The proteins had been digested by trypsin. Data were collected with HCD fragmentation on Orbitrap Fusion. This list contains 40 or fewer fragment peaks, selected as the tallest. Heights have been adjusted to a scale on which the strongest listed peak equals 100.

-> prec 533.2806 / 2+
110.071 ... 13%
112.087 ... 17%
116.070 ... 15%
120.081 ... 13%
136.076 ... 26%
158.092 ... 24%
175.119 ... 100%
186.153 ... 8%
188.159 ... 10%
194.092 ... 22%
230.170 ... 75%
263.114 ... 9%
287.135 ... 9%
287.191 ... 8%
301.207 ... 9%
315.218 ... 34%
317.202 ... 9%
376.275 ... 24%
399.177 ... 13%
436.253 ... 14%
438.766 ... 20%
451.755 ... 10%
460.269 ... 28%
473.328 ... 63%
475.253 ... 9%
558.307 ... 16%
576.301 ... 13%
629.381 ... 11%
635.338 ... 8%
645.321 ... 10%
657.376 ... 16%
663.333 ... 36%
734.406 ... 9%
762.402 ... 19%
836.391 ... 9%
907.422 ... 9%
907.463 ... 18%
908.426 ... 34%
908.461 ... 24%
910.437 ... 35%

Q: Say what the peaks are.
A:
y1 +R	175.12
b1 +(tmt)-G	287.19
b3 +MG	475.25
b4 +T	576.30
b5 +S	663.33
b6 +V	762.40
y1-NH3	158.09
y2-NH3	287.14
b5-H2O	645.32
a5	635.34
a6	734.41
immonium R-NH3	112.09
whole tag	230.17

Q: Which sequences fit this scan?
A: (tmt)-GMGTSVER
Conf.: confident

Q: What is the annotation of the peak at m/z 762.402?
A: At m/z 762.402 the ion is b6, which denotes the first 6 residues (GMGTSV), charge 1+.